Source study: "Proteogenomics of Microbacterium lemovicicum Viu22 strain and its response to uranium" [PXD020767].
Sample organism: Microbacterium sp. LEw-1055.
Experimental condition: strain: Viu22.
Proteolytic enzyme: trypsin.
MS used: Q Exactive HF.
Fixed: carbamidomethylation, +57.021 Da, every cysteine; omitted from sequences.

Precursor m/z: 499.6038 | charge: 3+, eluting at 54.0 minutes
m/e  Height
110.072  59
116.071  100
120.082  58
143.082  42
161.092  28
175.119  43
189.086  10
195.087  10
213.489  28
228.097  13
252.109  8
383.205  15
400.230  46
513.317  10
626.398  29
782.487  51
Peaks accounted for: y1 +R (175.119), y3 +PQ (400.230), y4 +L (513.317), y5 +I (626.398), y7 +GV (782.487), b2 +ST (189.086), y3-17 (383.205), b3-18 (228.097), a2 (161.092), internal GH (195.087), internal GGH (252.109), immonium H (110.072), immonium F (120.082)
Proposed sequence: STGAFGGHGVILPQR
Confidence: fairly high, 90%
Modified residues: none; Molecular formula: C66H105N21O19; Theoretical neutral mass: 1495.7896 Da; Mass error: +0.0 ppm; Intensity explained: 69%; Measured neutral mass: 1495.790 Da; Residues the ladder does not order: S1-T2, G3-H8, G9-V10, P13-Q14